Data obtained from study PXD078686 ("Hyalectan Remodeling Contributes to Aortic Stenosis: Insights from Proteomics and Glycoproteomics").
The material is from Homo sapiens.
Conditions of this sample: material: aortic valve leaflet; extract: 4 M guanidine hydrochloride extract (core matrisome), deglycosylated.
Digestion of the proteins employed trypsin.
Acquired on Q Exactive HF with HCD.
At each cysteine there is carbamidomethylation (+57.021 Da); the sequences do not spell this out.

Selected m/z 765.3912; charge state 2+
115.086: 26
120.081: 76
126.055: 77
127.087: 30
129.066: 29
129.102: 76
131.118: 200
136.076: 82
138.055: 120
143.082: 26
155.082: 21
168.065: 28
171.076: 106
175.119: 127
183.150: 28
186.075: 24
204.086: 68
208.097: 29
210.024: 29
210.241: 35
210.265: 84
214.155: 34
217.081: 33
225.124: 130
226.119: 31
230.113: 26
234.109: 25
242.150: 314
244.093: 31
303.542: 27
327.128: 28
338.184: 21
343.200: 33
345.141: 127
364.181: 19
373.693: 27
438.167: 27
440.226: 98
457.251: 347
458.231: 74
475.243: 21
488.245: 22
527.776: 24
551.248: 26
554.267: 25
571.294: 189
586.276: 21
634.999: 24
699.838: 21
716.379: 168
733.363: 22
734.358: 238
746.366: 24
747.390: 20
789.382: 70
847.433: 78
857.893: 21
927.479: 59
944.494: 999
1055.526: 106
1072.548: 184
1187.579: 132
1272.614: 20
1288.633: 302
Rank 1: LQTDQPIYNPGQR
ID confidence: almost certain, 99%
Modified residues: none
Share of listed intensity explained: 70%
Cleavages seen: 9 of 12
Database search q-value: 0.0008
Order taken from the database: L1-Q2, P10-Q12
Marked peaks:
115.086: 26 = none
120.081: 76 = none
126.055: 77 = none
127.087: 30 = internal-PG-CO
129.066: 29 = none
129.102: 76 = none
131.118: 200 = none
136.076: 82 = imm Y
138.055: 120 = none
143.082: 26 = none
155.082: 21 = internal-PG
168.065: 28 = none
171.076: 106 = none
175.119: 127 = y1
183.150: 28 = none
186.075: 24 = none
204.086: 68 = none
208.097: 29 = none
210.024: 29 = none
210.241: 35 = none
210.265: 84 = none
214.155: 34 = a2
217.081: 33 = internal-TD
225.124: 130 = b2-NH3
226.119: 31 = internal-QP
230.113: 26 = internal-QT
234.109: 25 = none
242.150: 314 = b2
244.093: 31 = internal-DQ
303.542: 27 = none
327.128: 28 = internal-QTD-H2O
338.184: 21 = none
343.200: 33 = b3
345.141: 127 = internal-QTD
364.181: 19 = none
373.693: 27 = none
438.167: 27 = none
440.226: 98 = y4-NH3
457.251: 347 = y4
458.231: 74 = b4
475.243: 21 = none
488.245: 22 = none
527.776: 24 = none
551.248: 26 = none
554.267: 25 = y5-NH3
571.294: 189 = y5
586.276: 21 = b5
634.999: 24 = none
699.838: 21 = y12-H2O²⁺
716.379: 168 = none
733.363: 22 = none
734.358: 238 = y6
746.366: 24 = none
747.390: 20 = none
789.382: 70 = none
847.433: 78 = y7
857.893: 21 = none
927.479: 59 = y8-NH3
944.494: 999 = y8
1055.526: 106 = b9-H2O
1072.548: 184 = y9
1187.579: 132 = y10
1272.614: 20 = none
1288.633: 302 = y11